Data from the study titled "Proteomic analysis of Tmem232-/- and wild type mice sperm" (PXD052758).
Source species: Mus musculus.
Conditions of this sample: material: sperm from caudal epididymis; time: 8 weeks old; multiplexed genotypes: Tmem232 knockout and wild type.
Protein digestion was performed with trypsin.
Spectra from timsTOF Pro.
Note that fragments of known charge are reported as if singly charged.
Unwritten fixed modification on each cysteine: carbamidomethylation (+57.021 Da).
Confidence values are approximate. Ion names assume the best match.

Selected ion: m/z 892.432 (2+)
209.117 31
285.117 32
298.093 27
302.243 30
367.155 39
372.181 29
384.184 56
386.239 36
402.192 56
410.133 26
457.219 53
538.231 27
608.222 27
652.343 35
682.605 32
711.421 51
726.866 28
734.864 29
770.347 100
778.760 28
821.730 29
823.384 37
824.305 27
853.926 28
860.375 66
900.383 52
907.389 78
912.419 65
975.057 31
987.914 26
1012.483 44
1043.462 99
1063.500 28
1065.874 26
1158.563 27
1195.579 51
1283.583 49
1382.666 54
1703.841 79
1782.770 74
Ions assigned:
770.347 → y6
1012.483 → y8
1283.583 → y11
1382.666 → y12
402.192 → b4
285.117 → b3-H2O
384.184 → b4-H2O
Call: SQSVVGDVLEFGNSW(+31.99)K (prob. 35%)
Measured neutral mass: 1782.849 Da